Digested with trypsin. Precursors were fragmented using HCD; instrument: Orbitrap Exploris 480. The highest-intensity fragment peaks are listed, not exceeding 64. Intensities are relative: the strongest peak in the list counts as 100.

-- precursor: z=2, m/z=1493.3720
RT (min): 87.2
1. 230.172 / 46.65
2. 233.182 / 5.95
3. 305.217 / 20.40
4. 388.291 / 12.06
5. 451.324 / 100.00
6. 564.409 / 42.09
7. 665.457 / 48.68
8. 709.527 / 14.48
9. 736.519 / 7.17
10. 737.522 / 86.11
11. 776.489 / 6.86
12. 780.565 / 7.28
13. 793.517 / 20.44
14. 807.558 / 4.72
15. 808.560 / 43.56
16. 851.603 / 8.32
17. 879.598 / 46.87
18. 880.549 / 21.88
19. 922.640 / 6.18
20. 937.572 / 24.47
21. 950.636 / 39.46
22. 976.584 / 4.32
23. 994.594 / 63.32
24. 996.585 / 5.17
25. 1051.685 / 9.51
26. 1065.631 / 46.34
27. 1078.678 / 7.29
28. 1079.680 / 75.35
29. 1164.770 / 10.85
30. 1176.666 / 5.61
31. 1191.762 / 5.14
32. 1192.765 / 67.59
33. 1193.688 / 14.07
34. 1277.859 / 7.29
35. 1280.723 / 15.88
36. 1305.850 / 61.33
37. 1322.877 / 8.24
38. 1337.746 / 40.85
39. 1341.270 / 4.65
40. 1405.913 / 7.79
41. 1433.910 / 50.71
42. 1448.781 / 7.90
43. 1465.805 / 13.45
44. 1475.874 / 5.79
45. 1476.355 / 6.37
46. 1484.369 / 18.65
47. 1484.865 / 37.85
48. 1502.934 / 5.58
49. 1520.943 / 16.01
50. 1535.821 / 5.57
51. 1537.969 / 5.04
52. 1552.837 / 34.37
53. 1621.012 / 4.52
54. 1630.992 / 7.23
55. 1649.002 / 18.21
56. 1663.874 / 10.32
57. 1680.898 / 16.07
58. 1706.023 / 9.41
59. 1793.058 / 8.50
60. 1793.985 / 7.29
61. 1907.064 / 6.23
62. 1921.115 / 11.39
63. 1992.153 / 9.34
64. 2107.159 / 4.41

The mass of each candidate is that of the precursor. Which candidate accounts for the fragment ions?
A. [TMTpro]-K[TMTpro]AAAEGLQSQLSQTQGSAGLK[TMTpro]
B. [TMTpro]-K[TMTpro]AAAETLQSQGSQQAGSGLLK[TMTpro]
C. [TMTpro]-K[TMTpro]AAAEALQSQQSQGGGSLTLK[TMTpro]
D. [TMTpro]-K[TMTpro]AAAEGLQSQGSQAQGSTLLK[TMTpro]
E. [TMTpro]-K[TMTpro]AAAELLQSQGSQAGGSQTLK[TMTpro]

E, which is [TMTpro]-K[TMTpro]AAAELLQSQGSQAGGSQTLK[TMTpro]. Per candidate, the matched b and y ions number 15 for A, 9 for B, 10 for C, 9 for D and 32 for E.

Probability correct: 99%
Ion assignments: 451.324 is y1, 737.522 is b1, 1079.680 is b5, 1192.765 is b6, 994.594 is y7, 1305.850 is b7, 1433.910 is b8, 665.457 is y3, 879.598 is b3, 1065.631 is y8, 808.560 is b2, 564.409 is y2, 1337.746 is y11, 950.636 is b4, 1484.865 is precursor-NH3++, 1552.837 is y13, 937.572 is y6, 880.549 is y5, 793.517 is y4, 305.217 is cleaved tag, 1484.369 is precursor-H2O++, 1649.002 is b10, 1680.898 is y14, 1520.943 is b9, 1280.723 is y10, 709.527 is a1, 1193.688 is y9, 1465.805 is y12, 1921.115 is b13, 1164.770 is a6, 1663.874 is y14-NH3, 1051.685 is a5, 1706.023 is b11, 1992.153 is b14, 1793.058 is b12, 851.603 is a3, 1448.781 is y12-NH3, 1405.913 is a8, 1793.985 is y15, 1277.859 is a7, 780.565 is a2, 1630.992 is b10-H2O, 776.489 is y4-NH3, 1907.064 is y16, 922.640 is a4, 1176.666 is y9-NH3, 1502.934 is b9-H2O, 1535.821 is y13-NH3, 996.585 is b14++, 1621.012 is a10, 2107.159 is y18, 976.584 is y7-H2O